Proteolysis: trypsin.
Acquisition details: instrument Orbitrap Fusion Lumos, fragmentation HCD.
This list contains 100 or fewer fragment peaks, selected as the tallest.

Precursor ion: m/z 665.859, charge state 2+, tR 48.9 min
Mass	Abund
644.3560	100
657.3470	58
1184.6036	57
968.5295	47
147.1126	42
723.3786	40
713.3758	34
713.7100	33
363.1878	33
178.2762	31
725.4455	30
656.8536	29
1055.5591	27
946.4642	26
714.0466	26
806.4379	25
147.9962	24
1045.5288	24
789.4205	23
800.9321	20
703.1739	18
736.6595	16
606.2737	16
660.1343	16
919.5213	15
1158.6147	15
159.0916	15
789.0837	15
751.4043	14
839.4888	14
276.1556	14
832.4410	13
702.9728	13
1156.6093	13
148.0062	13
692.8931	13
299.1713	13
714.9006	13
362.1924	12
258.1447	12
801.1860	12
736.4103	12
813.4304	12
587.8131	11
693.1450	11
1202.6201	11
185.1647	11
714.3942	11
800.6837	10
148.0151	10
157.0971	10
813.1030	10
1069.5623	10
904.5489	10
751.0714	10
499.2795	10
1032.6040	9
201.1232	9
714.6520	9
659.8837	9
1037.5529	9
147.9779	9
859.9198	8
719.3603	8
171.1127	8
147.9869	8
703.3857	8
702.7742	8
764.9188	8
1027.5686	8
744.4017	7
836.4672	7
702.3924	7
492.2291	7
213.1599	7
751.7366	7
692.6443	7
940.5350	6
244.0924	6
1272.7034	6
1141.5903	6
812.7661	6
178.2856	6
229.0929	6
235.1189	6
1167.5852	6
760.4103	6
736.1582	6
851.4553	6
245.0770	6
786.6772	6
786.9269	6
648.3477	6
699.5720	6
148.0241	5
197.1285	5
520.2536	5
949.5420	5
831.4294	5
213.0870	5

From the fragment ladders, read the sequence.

Neutral precursor mass: 1329.703 Da, from m/z 665.859 at charge 2+.

Take water plus a proton (19.018) as the start and read the y series from the C-terminus:
y1 147.1126: +128.0948 = K
y2 276.1556: +129.0430 = E
y3 363.1878: +87.0322 = S
y4 492.2291: +129.0413 = E
y5 606.2737: +114.0446 = N
y6 719.3603: +113.0866 = L/I
y7 832.4410: +113.0807 = L/I
Gap from the last y ion to MH+: 498.27 = an open gap

From the N-terminus, the b series, with one proton (1.007) as its origin:
b 157.0971: +156.0898 = perhaps R, or G + V (order unknown)
b 499.2795: +342.1824 = perhaps R + W (order unknown)
b 725.4455: +226.1660 = a mass that would fit L/I + L/I
b 839.4888: +114.0433 = N
b 968.5295: +129.0407 = E
b 1055.5591: +87.0296 = S
b 1184.6036: +129.0445 = E
Step from the last b ion to MH+ less water: 128.10 = K

Together the steps give [156.0898][342.1824]LLNESEK, with each open stretch written as its mass. L stands for leucine or isoleucine, which have the same mass.

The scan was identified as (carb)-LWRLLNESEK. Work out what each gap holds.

156.0898 Da is (carb)-L, whose residues add up to 156.090.
342.1824 Da is WR, whose residues add up to 342.180.
Whole peptide: calculated 1329.704 Da, measured 1329.703.

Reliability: 90%
Fragment matches:
y1 +K: 147.1126
y2 +E: 276.1556
y3 +S: 363.1878
y4 +E: 492.2291
y5 +N: 606.2737
y6 +L: 719.3603
y7 +L: 832.4410
y9²⁺ +WR: 587.8131
b1 +(carb)-L: 157.0971
b3 +WR: 499.2795
b5 +LL: 725.4455
b6 +N: 839.4888
b7 +E: 968.5295
b8 +S: 1055.5591
b9 +E: 1184.6036
y2-H2O: 258.1447
y9-H2O: 1156.6093
b8-H2O: 1037.5529
b9-NH3: 1167.5852
a7: 940.5350
a8: 1027.5686
precursor-H2O²⁺: 656.8536
precursor-NH3²⁺: 657.3470
imm(W): 159.0916